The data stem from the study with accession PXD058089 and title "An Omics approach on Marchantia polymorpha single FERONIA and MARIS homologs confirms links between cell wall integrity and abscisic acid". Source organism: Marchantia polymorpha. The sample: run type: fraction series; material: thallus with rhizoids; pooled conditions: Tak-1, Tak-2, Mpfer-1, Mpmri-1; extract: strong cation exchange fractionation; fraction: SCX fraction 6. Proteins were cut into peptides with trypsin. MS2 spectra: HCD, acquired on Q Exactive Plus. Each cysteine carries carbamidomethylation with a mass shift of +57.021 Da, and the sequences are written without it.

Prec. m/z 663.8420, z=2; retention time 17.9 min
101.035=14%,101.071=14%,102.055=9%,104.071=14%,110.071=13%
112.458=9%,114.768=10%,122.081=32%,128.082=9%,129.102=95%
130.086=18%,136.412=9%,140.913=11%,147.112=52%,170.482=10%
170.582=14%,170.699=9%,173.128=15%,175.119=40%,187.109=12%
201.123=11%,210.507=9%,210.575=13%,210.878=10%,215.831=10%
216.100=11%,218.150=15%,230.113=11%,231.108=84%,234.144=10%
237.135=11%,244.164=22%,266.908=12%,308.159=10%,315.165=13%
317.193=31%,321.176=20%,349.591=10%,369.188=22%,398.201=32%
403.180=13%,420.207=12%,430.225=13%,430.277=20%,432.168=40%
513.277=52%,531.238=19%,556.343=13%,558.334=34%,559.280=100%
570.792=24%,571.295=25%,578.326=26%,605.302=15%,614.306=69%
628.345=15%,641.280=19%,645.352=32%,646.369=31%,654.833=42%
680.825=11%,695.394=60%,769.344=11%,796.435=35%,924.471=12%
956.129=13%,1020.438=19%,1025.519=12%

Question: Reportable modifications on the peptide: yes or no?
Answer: No reportable modification.

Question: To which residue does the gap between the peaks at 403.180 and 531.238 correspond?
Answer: gap=128.058; residue=glutamine (Q); residue mass=128.059

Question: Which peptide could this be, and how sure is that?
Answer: VSDTQTHQIAAR
Est. probability: 99%

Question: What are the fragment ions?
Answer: y(11)(2+) = 614.306 | y(6) = 695.394 | y(9)(2+) = 513.277 | parent-H2O(2+) = 654.833 | SDTQ internal = 432.168 | y(1) = 175.119 | y(7) = 796.435 | y(5) = 558.334 | y(3) = 317.193 | y(10)(2+) isotope = 571.295 | y(10)(2+) = 570.792 | y(4) = 430.277 | b(5) = 531.238 | y(11)-H2O(2+) = 605.302 | immonium Q = 101.071 | immonium H = 110.071 | b(4) = 403.180 | b(2) = 187.109 | b(7) = 769.344

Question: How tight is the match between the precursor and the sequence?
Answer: Calc. m/z 663.8417, error +0.5 ppm.

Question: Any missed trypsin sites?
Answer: Zero missed sites.

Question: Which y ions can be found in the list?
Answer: y1, y3, y4, y5, y6, y7, y9, y10 and y11.

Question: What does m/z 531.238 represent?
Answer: For m/z 531.238, the assignment is b(5): the first 5 residues (VSDTQ), charge 1+.